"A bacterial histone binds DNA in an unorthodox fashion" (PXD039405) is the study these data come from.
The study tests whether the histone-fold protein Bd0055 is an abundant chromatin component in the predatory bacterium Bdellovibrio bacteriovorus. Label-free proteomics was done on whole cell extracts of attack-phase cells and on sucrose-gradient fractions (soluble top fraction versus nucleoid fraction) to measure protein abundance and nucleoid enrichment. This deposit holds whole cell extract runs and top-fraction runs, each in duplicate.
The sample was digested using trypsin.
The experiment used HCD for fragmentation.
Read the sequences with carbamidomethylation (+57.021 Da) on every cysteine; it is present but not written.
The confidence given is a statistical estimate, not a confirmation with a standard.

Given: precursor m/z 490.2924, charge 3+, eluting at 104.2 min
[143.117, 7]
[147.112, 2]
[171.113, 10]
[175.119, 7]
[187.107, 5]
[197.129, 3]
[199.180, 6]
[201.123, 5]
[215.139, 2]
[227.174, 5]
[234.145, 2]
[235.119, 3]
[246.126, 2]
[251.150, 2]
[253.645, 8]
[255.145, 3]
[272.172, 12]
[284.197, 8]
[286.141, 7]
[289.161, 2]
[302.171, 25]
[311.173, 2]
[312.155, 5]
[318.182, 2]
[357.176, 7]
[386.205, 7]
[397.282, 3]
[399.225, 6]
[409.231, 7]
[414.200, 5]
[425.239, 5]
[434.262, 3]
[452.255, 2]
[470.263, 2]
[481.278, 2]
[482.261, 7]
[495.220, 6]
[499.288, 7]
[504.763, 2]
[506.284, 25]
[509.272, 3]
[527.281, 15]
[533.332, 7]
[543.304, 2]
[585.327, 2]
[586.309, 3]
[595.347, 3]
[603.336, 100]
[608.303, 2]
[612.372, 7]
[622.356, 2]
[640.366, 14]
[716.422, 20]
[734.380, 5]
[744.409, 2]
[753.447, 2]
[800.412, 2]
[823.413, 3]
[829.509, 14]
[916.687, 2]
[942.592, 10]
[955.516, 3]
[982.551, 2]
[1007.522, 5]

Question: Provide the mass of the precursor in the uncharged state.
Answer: Result 1467.855 Da; calc: (m/z − 1.00728) × 3.

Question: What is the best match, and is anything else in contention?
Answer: LGADGILILPPHPR
Assignment confidence: confident, 99%

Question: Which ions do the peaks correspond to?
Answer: 143.117 (a2), 171.113 (b2), 175.119 (y1), 199.180 (int IL-CO), 227.174 (int IL), 235.119 (int PH), 253.645 (y4^2), 255.145 (y2-NH3), 272.172 (y2), 284.197 (int GIL), 286.141 (int DGI), 302.171 (y5^2), 357.176 (b4), 386.205 (a5), 397.282 (int GILI), 399.225 (int DGIL), 409.231 (y3), 414.200 (b5), 499.288 (a6), 506.284 (y4), 509.272 (b6-H2O), 527.281 (b6), 586.309 (y5-NH3), 603.336 (y5), 612.372 (a7), 622.356 (b7-H2O), 640.366 (b7), 716.422 (y6), 753.447 (b8), 829.509 (y7), 942.592 (y8)

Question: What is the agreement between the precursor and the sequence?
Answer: The calculated value is m/z 490.2927, and the resulting error is -0.6 ppm.

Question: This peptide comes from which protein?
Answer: Amidase (B9G79_05750, A0A1Z3N6M9, Bdellovibrio bacteriovorus), residues 400 to 413.